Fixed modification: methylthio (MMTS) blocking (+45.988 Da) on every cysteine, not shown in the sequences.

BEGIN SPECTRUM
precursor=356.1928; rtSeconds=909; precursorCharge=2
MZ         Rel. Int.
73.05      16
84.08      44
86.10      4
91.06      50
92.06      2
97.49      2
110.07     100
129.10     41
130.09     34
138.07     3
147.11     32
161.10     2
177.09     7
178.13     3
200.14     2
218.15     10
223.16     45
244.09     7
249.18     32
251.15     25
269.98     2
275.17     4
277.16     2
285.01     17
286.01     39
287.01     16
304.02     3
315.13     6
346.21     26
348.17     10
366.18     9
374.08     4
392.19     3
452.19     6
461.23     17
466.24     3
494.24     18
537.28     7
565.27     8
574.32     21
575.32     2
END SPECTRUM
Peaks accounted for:
y1 +K	147.11
y2 +A	218.15
y3 +G	275.17
y4 +A	346.21
y5 +D	461.23
y6 +I	574.32
b2 +HI	251.15
b3 +D	366.18
b5 +AG	494.24
b6 +A	565.27
y1-H2O	129.10
y1-NH3	130.09
y2-H2O	200.14
b3-H2O	348.17
a2	223.16
a5	466.24
a6	537.28
DAG internal	244.09
DAGA internal	315.13
K-NH3 immonium	84.08
L/I immonium	86.10
H immonium	110.07
ID: HIDAGAK
Estimated confidence: 99%
Modified residues: none
Theoretical neutral mass: 710.3711 Da
Mass error: -0.1 ppm
Cleavages seen: 6 of 6

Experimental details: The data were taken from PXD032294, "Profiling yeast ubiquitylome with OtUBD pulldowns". The biological source of the sample is Saccharomyces cerevisiae. Experimental condition: material: whole cell lysate, affinity pulldown eluate; medium: YPD; time: mid-exponential phase. Proteolytic enzyme: trypsin. Acquisition instrument: Q Exactive.